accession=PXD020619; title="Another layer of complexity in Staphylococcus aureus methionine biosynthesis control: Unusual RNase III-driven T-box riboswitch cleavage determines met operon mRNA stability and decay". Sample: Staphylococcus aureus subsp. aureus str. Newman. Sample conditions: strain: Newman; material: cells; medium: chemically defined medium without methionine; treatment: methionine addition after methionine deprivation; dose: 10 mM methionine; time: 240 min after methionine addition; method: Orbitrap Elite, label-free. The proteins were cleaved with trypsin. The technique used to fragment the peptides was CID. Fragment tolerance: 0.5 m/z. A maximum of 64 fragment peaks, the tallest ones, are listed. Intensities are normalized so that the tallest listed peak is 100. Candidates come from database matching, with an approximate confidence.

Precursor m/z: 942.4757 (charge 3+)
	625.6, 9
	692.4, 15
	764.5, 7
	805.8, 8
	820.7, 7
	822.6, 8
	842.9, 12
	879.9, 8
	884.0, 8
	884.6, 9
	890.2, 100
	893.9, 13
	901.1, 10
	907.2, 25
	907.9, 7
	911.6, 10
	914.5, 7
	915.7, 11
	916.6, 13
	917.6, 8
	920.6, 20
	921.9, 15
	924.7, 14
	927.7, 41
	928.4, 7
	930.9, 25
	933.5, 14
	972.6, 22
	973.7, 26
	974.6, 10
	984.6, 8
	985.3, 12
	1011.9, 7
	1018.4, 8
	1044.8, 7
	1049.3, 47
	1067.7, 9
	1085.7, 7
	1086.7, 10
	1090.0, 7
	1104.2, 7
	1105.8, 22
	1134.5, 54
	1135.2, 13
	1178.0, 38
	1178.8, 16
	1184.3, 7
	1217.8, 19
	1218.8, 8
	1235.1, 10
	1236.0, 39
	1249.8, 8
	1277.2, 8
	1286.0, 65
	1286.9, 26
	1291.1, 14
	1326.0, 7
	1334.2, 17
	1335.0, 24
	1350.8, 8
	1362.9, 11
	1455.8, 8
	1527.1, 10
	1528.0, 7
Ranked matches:
* [Carbamidomethyl]-TPTDSGLEEYAEILSNKDIPFTTVK [likely]
Fragment annotation:
625.6,y11²⁺
692.4,y6
920.6,y8
984.6,y17²⁺
1049.3,y18²⁺
1067.7,b19²⁺
1105.8,y19²⁺
1134.5,y20²⁺
1178.0,y21²⁺
1235.1,y22²⁺
1249.8,y11
1286.0,y23²⁺
1291.1,b23²⁺
1334.2,y24²⁺
1350.8,b12
1362.9,y12